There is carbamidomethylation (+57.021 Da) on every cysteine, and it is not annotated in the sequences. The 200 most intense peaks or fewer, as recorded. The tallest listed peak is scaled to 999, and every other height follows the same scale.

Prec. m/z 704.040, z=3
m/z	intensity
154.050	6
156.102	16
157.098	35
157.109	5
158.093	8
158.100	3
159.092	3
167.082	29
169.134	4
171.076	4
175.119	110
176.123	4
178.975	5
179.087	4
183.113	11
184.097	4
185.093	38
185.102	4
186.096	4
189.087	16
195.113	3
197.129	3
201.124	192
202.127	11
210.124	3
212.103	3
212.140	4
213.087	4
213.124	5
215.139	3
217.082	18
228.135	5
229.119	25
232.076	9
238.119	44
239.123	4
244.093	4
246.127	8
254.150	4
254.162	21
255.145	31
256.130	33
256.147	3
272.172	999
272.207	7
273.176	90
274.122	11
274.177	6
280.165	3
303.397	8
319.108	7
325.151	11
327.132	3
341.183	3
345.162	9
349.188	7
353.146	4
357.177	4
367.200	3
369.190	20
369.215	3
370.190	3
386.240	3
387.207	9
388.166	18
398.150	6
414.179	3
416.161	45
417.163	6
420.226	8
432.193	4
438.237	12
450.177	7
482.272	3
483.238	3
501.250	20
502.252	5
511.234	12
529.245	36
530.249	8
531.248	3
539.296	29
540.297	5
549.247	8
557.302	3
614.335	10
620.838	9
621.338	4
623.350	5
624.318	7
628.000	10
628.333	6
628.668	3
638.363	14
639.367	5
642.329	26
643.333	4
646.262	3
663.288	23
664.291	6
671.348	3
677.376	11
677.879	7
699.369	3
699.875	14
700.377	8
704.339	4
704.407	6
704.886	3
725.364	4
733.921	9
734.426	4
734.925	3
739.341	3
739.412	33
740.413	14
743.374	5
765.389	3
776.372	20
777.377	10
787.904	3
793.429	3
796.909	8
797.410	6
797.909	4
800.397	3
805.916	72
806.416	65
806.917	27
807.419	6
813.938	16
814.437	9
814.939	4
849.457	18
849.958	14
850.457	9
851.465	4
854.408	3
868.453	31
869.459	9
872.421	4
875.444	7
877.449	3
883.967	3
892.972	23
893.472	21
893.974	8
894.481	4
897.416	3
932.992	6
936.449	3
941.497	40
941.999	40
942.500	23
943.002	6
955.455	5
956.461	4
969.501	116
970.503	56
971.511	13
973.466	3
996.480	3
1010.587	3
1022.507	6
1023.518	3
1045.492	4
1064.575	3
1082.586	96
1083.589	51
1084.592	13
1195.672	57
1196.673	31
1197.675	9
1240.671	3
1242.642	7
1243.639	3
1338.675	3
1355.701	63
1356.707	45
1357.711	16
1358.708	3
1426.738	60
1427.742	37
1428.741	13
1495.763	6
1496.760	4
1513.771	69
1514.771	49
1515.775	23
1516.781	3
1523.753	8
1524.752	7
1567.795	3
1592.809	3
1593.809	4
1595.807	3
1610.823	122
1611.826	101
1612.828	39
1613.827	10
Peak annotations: y(1) = 175.119, y(2) = 272.172, y(11) = 1240.671, y(11)^2 = 620.838, y(12)^2 = 677.376, y(13)^2 = 733.921, y(15)^2 = 849.457, y(16)^2 = 892.972, y(17)^2 = 941.497, y(17)^3 = 628.000, b(2) = 229.119, b(15)^2 = 813.938, y(1)-18 = 157.109, y(1)-17 = 158.093, y(2)-18 = 254.162, y(2)-17 = 255.145, y(3)-18 = 369.190, y(7)-17 = 793.429, y(16)-18^2 = 883.967, y(17)-17^2 = 932.992, b(7)-18 = 739.341, a(2) = 201.124, VG internal = 157.098, PS-18 internal = 167.082, PS internal = 185.093, IT-18 internal = 197.129, PD internal = 213.087, IT internal = 215.139, AC internal = 232.076, PSA-18 internal = 238.119, CL-28 internal = 246.127, PSA internal = 256.130, CL internal = 274.122, SAC internal = 319.108, ACL internal = 345.162, IPSA internal = 369.215, CLI internal = 387.207, PSAC internal = 416.161, SACL internal = 432.193, LRPD internal = 482.272, PSACL internal = 529.245, PSACLI internal = 642.329, VG internal M+1 = 158.100, y(1) M+1 = 176.123, PS internal M+1 = 186.096, a(2) M+1 = 202.127, PSA-18 internal M+1 = 239.123, y(2)-17 M+1 = 256.147, y(2) M+1 = 273.176, y(2) M+2 = 274.177, y(3)-18 M+1 = 370.190, PSAC internal M+1 = 417.163, PSACL internal M+1 = 530.249, PSACL internal M+2 = 531.248, y(11)^2 M+1 = 621.338, y(17)^3 M+1 = 628.333, y(17)^3 M+2 = 628.668, PSACLI internal M+1 = 643.333, y(12)^2 M+1 = 677.879, y(13)^2 M+1 = 734.426, y(13)^2 M+2 = 734.925, b(15)^2 M+1 = 814.437, b(15)^2 M+2 = 814.939, y(15)^2 M+1 = 849.958, y(15)^2 M+2 = 850.457, y(16)^2 M+1 = 893.472, y(16)^2 M+2 = 893.974, y(16)^2 M+3 = 894.481, y(17)^2 M+1 = 941.999, y(17)^2 M+2 = 942.500, y(17)^2 M+3 = 943.002
Candidate peptides:
1. DIPSACLITETVGLRPDPR	highly likely, 90%
Modified residues: only the fixed ones | Elemental formula: C90H152N26O30S | Intensity explained: 53% | Bonds covered: 9 of 18 | Neutral mass: 2109.098 Da | Residues the ladder does not order: D1-I2, A5-C6, T9-R15, P16-D17

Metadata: Species of origin: Methanococcus maripaludis. Recorded for this sample: strain: JJ (DSM 2067); genome: CP026606; material: cells; medium: McSe medium. Proteins were proteolysed with trypsin. Instrument = Q Exactive; fragmentation = HCD.